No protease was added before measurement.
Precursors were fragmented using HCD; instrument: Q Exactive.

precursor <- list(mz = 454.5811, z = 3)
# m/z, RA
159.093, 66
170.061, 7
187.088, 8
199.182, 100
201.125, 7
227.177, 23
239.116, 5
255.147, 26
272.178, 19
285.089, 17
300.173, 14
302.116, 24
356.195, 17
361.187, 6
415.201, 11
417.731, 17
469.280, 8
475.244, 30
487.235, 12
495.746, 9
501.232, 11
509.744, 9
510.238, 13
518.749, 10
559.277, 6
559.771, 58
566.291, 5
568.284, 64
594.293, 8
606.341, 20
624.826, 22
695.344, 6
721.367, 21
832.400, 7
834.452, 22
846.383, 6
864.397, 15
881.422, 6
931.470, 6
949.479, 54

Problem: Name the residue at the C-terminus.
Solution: It is valine (V).

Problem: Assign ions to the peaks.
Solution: y2 = 255.15, y3 = 356.20, y4 = 469.28, y5 = 606.34, y6 = 721.37, y6 2+ = 361.19, y7 = 834.45, y7 2+ = 417.73, y8 = 949.48, y8 2+ = 475.24, y9 2+ = 568.28, y10 2+ = 624.83, b2 = 227.18, y8-H2O = 931.47, y9-H2O 2+ = 559.28, a2 = 199.18, internal TH = 239.12, internal LW-CO = 272.18, internal LW = 300.17, internal WD = 302.12, internal LWD = 415.20, imm(W) = 159.09

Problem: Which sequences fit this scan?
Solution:
1. ILWDLDHLTHV [near certain]

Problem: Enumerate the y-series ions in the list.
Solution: y2, y3, y4, y5, y6, y7, y8, y9 and y10.

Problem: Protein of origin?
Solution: WD repeat- and FYVE domain-containing protein 4 (WDFY4, Q6ZS81), residues 3007 to 3017.

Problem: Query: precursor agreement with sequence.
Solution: Computed m/z 454.5786, giving +5.5 ppm error.

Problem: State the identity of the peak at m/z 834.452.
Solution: That peak, m/z 834.452, is y7: the last 7 residues (LDHLTHV), charge 1+.